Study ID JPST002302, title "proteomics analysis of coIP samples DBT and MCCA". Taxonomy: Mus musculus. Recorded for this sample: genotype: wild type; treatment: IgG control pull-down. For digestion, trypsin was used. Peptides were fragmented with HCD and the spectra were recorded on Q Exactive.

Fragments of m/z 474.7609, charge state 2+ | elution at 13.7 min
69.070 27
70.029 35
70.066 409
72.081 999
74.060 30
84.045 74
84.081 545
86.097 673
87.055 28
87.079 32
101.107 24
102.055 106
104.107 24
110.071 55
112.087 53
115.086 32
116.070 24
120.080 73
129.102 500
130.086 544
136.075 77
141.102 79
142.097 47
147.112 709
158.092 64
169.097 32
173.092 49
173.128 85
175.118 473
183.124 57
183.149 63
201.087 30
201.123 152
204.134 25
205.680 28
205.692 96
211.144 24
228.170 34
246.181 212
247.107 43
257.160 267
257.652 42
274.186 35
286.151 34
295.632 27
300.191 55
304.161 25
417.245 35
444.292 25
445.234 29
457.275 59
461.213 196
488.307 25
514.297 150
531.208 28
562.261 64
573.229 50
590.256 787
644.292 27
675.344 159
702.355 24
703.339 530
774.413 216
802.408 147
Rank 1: (+26.02)-RYDEIVK 80%
Neutral mass: 947.507 Da
Fragment annotation:
  147.112 y1
  246.181 y2
  488.307 y4
  183.124 b1
  461.213 b3
  590.256 b4
  295.632 b4^2
  703.339 b5
  802.408 b6
  129.102 y1-H2O
  130.086 y1-NH3
  228.170 y2-H2O
  573.229 b4-NH3
  562.261 a4
  675.344 a5
  774.413 a6
  72.081 Imm-V
  84.045 Imm-E-H2O
  84.081 Imm-K-NH3
  86.097 Imm-L/I
  101.107 Imm-K
  102.055 Imm-E
  112.087 Imm-R-NH3
  136.075 Imm-Y